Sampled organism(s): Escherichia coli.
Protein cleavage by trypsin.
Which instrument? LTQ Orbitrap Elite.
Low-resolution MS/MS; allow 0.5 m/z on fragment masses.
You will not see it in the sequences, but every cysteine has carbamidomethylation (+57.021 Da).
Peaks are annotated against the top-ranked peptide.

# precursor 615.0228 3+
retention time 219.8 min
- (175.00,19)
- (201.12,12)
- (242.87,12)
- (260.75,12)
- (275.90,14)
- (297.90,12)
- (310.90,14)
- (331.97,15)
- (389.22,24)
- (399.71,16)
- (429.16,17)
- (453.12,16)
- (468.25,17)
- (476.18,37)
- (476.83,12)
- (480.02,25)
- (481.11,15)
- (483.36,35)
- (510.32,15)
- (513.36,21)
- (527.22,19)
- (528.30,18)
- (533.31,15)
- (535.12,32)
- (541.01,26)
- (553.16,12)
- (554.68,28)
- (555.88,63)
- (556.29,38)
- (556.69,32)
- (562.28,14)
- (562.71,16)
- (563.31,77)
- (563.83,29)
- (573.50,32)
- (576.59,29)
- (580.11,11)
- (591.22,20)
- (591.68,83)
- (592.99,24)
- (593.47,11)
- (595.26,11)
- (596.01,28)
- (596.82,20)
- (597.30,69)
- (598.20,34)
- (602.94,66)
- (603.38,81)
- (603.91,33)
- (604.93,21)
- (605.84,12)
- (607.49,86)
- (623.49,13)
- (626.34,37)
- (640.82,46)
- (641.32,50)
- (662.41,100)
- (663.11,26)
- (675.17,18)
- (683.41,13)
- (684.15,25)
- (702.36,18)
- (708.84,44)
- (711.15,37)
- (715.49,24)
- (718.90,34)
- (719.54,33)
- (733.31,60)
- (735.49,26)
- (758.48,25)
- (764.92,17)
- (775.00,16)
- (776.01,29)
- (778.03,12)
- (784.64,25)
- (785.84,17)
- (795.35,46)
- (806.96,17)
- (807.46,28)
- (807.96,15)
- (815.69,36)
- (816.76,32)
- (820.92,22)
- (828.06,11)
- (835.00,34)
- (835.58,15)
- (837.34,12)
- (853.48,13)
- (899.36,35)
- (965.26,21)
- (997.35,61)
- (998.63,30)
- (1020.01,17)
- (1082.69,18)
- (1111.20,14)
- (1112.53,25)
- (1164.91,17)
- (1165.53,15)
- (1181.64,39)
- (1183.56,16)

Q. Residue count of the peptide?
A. Number of residues: 17.

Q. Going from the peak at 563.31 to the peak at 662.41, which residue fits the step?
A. gap=99.10; residue=valine (V); residue mass=99.07

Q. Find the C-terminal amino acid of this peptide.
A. Arginine (R)

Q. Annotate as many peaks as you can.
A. y1 = 175.00 | y3 = 389.22 | y4 = 476.18 | y5 = 563.31 | y6 = 662.41 | y7 = 733.31 | y13++ = 708.84 | y14++ = 758.48 | b6 = 641.32 | b10++ = 555.88 | b11 = 1181.64 | b11++ = 591.68 | b12++ = 640.82 | b15++ = 784.64 | b16++ = 835.00 | b14-H2O++ = 718.90

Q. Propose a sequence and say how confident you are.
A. VLDVTLLNELAVSSLTR 99%

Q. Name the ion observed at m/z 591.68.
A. Assignment for m/z 591.68: b11++, i.e. the first 11 residues (VLDVTLLNELA), charge 2+.

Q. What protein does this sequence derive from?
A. 7-cyano-7-deazaguanine synthase (queC, Q8XE52), residues 60 to 76.

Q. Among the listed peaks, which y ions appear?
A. y1, y3, y4, y5, y6, y7, y13 and y14.

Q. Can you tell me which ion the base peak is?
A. For m/z 662.41, the assignment is y6: the last 6 residues (VSSLTR), charge 1+.